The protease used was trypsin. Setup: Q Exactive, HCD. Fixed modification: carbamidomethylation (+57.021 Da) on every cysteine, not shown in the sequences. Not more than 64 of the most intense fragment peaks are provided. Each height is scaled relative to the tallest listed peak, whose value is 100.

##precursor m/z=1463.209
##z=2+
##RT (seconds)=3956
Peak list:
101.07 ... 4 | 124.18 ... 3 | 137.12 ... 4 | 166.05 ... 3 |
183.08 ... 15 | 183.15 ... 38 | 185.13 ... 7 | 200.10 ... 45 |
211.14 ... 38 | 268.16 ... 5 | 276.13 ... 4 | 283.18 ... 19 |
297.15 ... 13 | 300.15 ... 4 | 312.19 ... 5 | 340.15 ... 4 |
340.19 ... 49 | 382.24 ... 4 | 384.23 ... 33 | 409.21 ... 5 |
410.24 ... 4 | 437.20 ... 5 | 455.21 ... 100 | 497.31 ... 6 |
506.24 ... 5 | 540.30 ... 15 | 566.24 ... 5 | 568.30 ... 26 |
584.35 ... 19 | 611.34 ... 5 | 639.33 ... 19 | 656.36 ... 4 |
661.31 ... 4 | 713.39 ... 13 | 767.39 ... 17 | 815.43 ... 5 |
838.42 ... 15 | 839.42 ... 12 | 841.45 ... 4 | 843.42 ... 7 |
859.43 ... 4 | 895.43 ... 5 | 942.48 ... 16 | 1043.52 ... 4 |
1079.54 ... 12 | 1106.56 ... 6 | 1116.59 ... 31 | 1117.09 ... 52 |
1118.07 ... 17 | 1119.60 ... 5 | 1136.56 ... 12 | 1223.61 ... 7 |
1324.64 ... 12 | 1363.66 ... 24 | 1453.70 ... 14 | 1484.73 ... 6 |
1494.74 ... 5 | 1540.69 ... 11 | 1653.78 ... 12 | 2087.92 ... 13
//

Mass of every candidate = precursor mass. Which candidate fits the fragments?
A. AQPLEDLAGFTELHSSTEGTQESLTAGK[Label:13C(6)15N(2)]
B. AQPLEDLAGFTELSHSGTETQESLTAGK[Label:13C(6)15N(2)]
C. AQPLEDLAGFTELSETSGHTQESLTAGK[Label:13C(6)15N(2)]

C: AQPLEDLAGFTELSETSGHTQESLTAGK[Label:13C(6)15N(2)].

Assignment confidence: secure
Fragment ions: y(3) at 283.18, y(4) at 384.23, y(5) at 497.31, y(6) at 584.35, y(7) at 713.39, y(8) at 841.45, y(9) at 942.48, y(10) at 1079.54, y(11) at 1136.56, y(12) at 1223.61, y(13) at 1324.64, y(14) at 1453.70, y(26)^2 at 1363.66, b(2) at 200.10, b(3) at 297.15, b(4) at 410.24, b(7) at 767.39, b(8) at 838.42, b(9) at 895.43, y(1)-18 at 137.12, b(2)-17 at 183.08, a(4) at 382.24, int DLA at 300.15, int PLE at 340.19, int PLED at 455.21, int PLEDL at 568.30, int PLEDLA at 639.33, imm Q at 101.07